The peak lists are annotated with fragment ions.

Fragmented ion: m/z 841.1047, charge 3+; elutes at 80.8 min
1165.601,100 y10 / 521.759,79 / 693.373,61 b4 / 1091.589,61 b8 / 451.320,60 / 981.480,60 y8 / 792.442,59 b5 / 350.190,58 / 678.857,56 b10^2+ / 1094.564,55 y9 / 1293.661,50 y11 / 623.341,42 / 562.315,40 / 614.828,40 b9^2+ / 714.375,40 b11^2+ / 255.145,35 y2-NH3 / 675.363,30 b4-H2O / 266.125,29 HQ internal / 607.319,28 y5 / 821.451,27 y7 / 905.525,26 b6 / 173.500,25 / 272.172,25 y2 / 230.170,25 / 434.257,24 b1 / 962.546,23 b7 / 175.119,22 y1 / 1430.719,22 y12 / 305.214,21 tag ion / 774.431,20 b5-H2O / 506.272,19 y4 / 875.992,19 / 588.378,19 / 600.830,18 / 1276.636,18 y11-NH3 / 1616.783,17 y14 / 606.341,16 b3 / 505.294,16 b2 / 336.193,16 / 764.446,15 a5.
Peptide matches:
  (tmtpro)-EATSVLGEHQALC(cam)TITSFPR: 0.99
Precursor error: -1.8 ppm
Matched intensity: 72%
Cleavages seen: 17 of 19
Source protein: Glutamate--cysteine ligase catalytic subunit (Gclc, P19468)
Protein positions: 130-149
Species: Rattus norvegicus
Precursor neutral mass: 2520.292 Da
Order not fixed by the main ion series: T14-I15, S17-F18

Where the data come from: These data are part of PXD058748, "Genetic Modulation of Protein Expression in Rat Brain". Sample source (organism): Rattus norvegicus. Sample conditions: material: whole brain. Protein cleavage by trypsin. Instrument = Orbitrap Fusion; fragmentation = HCD.